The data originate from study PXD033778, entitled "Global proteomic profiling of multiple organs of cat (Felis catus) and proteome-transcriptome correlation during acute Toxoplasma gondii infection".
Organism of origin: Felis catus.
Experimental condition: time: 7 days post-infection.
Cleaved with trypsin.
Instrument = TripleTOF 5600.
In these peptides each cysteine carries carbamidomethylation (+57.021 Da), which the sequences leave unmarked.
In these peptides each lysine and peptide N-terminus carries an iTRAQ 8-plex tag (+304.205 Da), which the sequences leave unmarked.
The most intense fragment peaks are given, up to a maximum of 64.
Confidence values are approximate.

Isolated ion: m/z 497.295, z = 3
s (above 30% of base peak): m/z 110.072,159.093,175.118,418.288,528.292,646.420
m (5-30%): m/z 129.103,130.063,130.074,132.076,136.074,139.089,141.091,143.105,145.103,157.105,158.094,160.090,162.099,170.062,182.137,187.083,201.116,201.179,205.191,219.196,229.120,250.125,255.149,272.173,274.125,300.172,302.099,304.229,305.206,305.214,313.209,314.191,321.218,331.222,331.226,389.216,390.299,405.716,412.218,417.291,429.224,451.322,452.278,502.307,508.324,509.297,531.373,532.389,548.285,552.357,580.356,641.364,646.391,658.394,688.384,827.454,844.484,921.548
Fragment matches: 175.118 y1 +R, 331.222 y2 +R, 658.394 y5 +LVD, 844.484 y6 +W, 531.373 b2 +LL, 646.420 b3 +D, 158.094 y1-NH3, 313.209 y2-H2O, 314.191 y2-NH3, 429.224 y3-NH3, 528.292 y4-NH3, 641.364 y5-NH3, 827.454 y6-NH3, 390.299 a1, 159.093 imm W, 305.214 cleaved tag
Best hit: LLDWLVDRR, probability 99%
Molecular formula: C61[13C]7H112N19[15N]O17; Monoisotopic mass: 1488.8720 Da; Bond coverage: 5 of 8; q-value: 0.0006; Taxon: Felis catus; Neutral mass: 1488.863 Da